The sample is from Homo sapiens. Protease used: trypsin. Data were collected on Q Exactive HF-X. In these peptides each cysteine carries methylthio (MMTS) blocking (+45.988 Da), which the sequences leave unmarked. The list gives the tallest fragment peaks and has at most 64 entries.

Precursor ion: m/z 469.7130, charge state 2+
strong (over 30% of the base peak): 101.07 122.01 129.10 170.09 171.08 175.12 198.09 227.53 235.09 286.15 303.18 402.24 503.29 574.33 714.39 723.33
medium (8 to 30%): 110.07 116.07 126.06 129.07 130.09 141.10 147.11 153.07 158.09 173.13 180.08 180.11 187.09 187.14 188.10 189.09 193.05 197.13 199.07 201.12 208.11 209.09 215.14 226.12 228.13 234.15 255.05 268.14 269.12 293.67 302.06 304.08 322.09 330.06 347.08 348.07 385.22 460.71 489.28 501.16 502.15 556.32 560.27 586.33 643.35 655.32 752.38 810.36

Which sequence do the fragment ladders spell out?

Precursor (2+) at m/z 469.7130: neutral mass 937.411 Da.

y series, C-terminal residue first, counted from water plus a proton (19.018):
y1 175.12: +156.10 = R
y2 303.18: +128.06 = Q
y3 402.24: +99.06 = V
y4 503.29: +101.05 = T
y5 574.33: +71.04 = A
y6 723.33: +149.00 = C(+45.99)
y7 810.36: +87.03 = S
From the last y ion to the intact peptide (MH+): 128.06 = Q

Peptide match QSCATVQR; calc. mass 937.411 Da.

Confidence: 0.99
Peak assignments: 175.12 y(1), 503.29 y(4), 723.33 y(6), 402.24 y(3), 574.33 y(5), 286.15 y(2)-NH3, 303.18 y(2), 198.09 b(2)-H2O, 101.07 a(1), 810.36 y(7), 158.09 y(1)-NH3, 460.71 precursor-H2O^2, 173.13 int. TV-CO, 188.10 a(2), 304.08 int. CAT-H2O, 348.07 b(3)-NH3, 199.07 b(2)-NH3, 322.09 int. CAT, 385.22 y(3)-NH3, 201.12 int. TV, 228.13 int. VQ, 347.08 b(3)-H2O, 556.32 y(5)-H2O